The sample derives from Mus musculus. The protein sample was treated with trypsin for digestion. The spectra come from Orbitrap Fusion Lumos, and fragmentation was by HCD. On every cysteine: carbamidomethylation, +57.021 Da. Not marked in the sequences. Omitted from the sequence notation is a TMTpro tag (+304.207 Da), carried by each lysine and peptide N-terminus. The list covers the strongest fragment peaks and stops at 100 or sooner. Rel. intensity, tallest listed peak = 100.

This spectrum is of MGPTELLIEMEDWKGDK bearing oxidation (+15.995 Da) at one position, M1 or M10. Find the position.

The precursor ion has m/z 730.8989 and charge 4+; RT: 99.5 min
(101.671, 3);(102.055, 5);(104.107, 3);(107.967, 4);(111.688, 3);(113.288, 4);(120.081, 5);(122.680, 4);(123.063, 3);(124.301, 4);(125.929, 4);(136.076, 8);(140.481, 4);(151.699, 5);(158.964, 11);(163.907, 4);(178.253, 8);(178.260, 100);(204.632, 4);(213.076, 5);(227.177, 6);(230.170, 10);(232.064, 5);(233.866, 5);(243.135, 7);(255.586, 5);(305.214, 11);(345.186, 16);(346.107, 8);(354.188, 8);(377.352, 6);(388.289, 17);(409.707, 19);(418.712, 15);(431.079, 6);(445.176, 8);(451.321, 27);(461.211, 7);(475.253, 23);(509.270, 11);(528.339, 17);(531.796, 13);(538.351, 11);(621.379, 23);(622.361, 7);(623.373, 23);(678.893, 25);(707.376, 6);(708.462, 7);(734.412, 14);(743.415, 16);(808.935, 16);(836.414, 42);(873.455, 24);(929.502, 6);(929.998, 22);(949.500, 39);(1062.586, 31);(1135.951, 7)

site: M1 | peptide: M[Oxidation]GPTELLIEMEDWKGDK. Compatible with b5 at 836.414, b6 at 949.500 and b7 at 1062.586: M1. Not compatible: M10.

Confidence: near certain, 99%
Identified fragments: imm E 102.06; int(LL) 227.18; int(EL) 243.14; whole tag 305.21; y1 451.32; b2 509.27; y4²⁺ 528.34; y5²⁺ 621.38; y3 623.37; y6²⁺ 678.89; b4 707.38; y7-H2O²⁺ 734.41; y7²⁺ 743.42; y8²⁺ 808.94; b5 836.41; y9²⁺ 873.46; y10²⁺ 930.00; b6 949.50; b7 1062.59